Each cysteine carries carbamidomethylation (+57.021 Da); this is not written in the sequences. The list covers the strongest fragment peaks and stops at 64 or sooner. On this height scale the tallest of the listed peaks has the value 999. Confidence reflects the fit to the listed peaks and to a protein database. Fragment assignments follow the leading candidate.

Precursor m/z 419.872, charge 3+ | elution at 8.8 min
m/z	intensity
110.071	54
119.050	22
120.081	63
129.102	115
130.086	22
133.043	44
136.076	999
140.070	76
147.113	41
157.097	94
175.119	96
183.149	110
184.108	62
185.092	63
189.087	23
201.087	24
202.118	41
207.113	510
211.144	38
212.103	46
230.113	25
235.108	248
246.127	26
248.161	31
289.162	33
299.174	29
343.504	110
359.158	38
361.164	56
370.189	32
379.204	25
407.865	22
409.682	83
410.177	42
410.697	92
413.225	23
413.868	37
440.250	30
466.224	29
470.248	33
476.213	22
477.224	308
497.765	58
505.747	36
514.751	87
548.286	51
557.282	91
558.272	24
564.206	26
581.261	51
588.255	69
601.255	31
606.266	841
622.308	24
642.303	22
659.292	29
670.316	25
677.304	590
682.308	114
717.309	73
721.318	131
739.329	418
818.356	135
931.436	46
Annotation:
175.119 y1
413.225 y3
470.248 y4
557.282 y5
717.309 y6
359.158 y6++
818.356 y7
409.682 y7++
931.436 y8
466.224 y8++
514.751 y9++
343.504 y9+++
230.113 b2
440.250 b4
505.747 y9-H2O++
212.103 b2-H2O
202.118 a2
299.174 a3
413.868 prec-H2O+++
110.071 imm H
133.043 imm C(cam)
Candidate peptides:
  QTPLTCSGHTR - very high
Modifications: only the fixed ones; Backbone bonds with an ion: 8 of 10; Taxon: Mus musculus

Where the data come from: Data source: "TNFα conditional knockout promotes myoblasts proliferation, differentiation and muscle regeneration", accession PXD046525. Sample from Mus musculus. Experimental condition: material: primary myoblasts; genotype: floxed control (Tnf flox); time: 2 days differentiation; extract: cytoplasmic protein fraction. Proteins were cut into peptides with trypsin. Fragmentation: HCD; instrument: Orbitrap Exploris 480.